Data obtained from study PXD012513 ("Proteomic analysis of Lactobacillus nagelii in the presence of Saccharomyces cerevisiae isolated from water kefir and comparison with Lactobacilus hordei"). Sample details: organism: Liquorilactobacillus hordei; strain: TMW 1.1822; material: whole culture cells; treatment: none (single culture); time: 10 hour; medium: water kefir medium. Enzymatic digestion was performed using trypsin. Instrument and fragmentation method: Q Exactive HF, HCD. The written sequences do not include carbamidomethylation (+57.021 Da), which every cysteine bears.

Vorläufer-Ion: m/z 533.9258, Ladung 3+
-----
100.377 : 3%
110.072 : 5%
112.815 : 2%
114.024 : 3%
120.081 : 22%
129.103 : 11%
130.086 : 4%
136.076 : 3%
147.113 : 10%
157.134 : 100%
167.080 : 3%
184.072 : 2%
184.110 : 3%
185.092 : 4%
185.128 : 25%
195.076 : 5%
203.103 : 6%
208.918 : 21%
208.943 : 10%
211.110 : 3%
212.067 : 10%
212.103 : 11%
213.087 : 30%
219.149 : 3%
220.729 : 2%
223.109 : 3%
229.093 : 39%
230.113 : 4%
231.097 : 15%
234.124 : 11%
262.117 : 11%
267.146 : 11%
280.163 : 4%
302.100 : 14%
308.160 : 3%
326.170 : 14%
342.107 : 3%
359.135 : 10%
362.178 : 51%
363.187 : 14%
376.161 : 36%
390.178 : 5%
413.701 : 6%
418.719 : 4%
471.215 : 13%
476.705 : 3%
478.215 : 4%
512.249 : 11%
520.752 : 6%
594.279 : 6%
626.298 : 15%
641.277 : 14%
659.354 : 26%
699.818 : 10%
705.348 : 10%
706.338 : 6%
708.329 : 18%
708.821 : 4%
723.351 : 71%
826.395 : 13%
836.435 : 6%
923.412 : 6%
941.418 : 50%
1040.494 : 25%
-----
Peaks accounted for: 120.08 -> imm. F, 129.10 -> y1-H2O, 130.09 -> y1-NH3, 136.08 -> imm. Y, 147.11 -> y1, 157.13 -> a2, 185.13 -> b2, 229.09 -> int(NN), 231.10 -> y4-NH3++, 234.12 -> int(NF-CO), 262.12 -> int(NF), 363.19 -> y3, 376.16 -> int(NNF), 413.70 -> y7++, 471.22 -> y8++, 478.22 -> y4, 520.75 -> y9++, 594.28 -> y10++, 641.28 -> y5, 659.35 -> b6, 699.82 -> y12-NH3++, 708.33 -> y12++, 826.40 -> y7, 923.41 -> y8-H2O, 941.42 -> y8, 1040.49 -> y9
Peptide call: ALNNFVN[Deamidated]GKYDSEK
Estimated confidence: near certain
Mods: deamidation on N7
Chemical formula: C70H106N18O25
Backbone bonds with an ion: 9 of 13
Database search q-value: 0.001
Source protein: PTS sorbose transporter subunit IIB (BSQ49_12470, A0A3S6QSG2)
Protein positions: 65-78
Organism: Liquorilactobacillus hordei
Observed mass: 1598.756 Da
Order not shown by the fragments: A1-L2, G8-K9, S12-E13